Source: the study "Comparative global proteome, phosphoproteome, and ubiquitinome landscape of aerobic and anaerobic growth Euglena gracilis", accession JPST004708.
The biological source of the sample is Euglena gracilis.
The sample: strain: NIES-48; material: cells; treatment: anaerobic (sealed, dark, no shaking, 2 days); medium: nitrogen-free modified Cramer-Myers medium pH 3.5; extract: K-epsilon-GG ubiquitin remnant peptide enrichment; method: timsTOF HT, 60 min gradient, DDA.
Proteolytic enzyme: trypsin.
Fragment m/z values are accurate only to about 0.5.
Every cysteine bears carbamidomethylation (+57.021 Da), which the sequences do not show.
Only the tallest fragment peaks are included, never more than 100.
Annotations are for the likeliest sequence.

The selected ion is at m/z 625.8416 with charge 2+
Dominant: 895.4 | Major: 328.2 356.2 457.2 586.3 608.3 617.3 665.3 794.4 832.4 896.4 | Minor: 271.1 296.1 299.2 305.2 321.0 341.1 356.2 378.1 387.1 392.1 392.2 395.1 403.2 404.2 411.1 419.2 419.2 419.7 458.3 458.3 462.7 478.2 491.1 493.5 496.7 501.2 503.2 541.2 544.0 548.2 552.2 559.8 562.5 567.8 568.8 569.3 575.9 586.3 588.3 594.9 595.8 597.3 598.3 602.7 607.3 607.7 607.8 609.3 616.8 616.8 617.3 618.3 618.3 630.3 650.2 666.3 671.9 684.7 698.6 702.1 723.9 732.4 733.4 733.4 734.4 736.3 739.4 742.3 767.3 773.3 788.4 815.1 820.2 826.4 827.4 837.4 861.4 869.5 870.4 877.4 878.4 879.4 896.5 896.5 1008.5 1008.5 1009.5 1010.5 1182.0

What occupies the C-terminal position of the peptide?
It is lysine (K).

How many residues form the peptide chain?
Residues: 10.

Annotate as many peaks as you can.
305.2 (y(3)+) | 419.2 (y(4)+) | 665.3 (y(6)+) | 794.4 (y(7)+) | 895.4 (y(8)+) | 1008.5 (y(9)+) | 356.2 (b(2)+) | 457.2 (b(3)+) | 586.3 (b(4)+) | 733.4 (b(5)+) | 832.4 (b(6)+) | 501.2 (y(5)-NH3+) | 877.4 (y(8)-H2O+) | 878.4 (y(8)-NH3+) | 569.3 (b(4)-NH3+) | 328.2 (a(2)+) | 458.3 (b(3)+ isotope) | 666.3 (y(6)+ isotope) | 879.4 (y(8)-NH3+ isotope) | 896.4 (y(8)+ isotope)

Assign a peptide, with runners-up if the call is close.
K(+114.04)LTEFVNTGK [near certain, 99%]

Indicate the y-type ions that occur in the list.
y3, y4, y6, y7, y8 and y9.

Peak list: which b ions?
b2, b3, b4, b5 and b6.

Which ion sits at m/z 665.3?
The peak at m/z 665.3 comes from y(6)+, that is, the last 6 residues (FVNTGK), charge 1+.